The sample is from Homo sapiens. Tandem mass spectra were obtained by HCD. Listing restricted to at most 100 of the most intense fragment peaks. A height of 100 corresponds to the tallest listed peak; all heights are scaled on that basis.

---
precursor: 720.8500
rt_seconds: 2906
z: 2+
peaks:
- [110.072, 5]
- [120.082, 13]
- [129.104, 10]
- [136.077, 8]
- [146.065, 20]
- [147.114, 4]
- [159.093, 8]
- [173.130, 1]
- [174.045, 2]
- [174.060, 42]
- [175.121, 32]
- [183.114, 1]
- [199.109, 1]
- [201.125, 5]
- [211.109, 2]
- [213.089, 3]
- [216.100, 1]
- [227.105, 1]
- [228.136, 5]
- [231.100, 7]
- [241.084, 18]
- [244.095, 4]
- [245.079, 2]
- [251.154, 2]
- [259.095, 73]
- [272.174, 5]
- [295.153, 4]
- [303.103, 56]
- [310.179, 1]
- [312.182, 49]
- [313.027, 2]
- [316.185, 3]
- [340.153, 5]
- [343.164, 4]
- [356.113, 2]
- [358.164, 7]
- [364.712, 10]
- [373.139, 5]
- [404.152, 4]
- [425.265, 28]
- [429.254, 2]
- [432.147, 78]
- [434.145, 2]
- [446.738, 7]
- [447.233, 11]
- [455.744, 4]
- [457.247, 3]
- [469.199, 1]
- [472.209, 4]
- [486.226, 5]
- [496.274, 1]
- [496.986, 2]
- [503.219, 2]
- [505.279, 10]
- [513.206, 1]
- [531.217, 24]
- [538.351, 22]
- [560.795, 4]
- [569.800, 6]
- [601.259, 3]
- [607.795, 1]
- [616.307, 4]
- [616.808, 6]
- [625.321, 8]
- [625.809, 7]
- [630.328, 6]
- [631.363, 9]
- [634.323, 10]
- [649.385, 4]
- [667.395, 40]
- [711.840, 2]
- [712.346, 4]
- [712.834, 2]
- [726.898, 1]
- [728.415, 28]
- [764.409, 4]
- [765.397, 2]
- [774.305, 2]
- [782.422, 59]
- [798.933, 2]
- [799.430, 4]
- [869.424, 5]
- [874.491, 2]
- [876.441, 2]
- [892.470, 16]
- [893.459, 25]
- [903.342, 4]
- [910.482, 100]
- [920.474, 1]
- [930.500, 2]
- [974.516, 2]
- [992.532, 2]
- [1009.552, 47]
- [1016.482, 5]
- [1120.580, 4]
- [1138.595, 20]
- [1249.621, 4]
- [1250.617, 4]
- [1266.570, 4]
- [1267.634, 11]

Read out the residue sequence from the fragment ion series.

Precursor neutral mass is 1439.685 Da (m/z 720.8500, charge state 2+).

We read the y series from the C-terminus, starting from water plus a proton (19.018):
y1 175.121: +156.103 = R
y2 312.182: +137.061 = H
y3 425.265: +113.083 = L/I
y4 538.351: +113.086 = L/I
y5 667.395: +129.044 = E
y6 782.422: +115.027 = D
y7 910.482: +128.060 = Q
y8 1009.552: +99.070 = V
y9 1138.595: +129.043 = E
y10 1267.634: +129.039 = E
Last y -> MH+ (whole peptide): 173.06 = M with the terminal +42.01

Stepping through the b ions from the N-terminus, beginning from a proton (1.007):
b1 174.060: +173.053 = M with the terminal +42.01
b2 303.103: +129.043 = E
b3 432.147: +129.044 = E
b4 531.217: +99.070 = V
b6 774.305: +243.088 = tentatively D + Q, or E + N, or G + W, order unknown
b7 903.342: +129.037 = E
b? 1266.570: +363.228 = an open gap
Going from the last b ion to the whole peptide (MH+ minus water): 156.11 = R

Result: [+42.0106]-MEEVQDELIHR, 1439.671 Da (calculated). Caveat: nothing in these steps tells L from I.

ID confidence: 99%
Fragment matches:
175.121  y1
312.182  y2
425.265  y3
538.351  y4
667.395  y5
782.422  y6
910.482  y7
455.744  y7^2
1009.552  y8
505.279  y8^2
1138.595  y9
569.800  y9^2
1267.634  y10
634.323  y10^2
174.060  b1
303.103  b2
432.147  b3
531.217  b4
774.305  b6
903.342  b7
1266.570  b10
295.153  y2-NH3
649.385  y5-H2O
764.409  y6-H2O
765.397  y6-NH3
892.470  y7-H2O
893.459  y7-NH3
446.738  y7-H2O^2
447.233  y7-NH3^2
992.532  y8-NH3
496.274  y8-H2O^2
1120.580  y9-H2O
560.795  y9-H2O^2
1249.621  y10-H2O
1250.617  y10-NH3
625.321  y10-H2O^2
625.809  y10-NH3^2
513.206  b4-H2O
146.065  a1
404.152  a3
503.219  a4
711.840  prec-H2O^2
216.100  int QD-CO
228.136  int VQ
231.100  int EE-CO
241.084  int EE-H2O
244.095  int QD
245.079  int DE
251.154  int IH
259.095  int EE
340.153  int EEV-H2O
343.164  int VQD
358.164  int EEV
373.139  int QDE
472.209  int EVQD
486.226  int EEVQ
110.072  Imm-H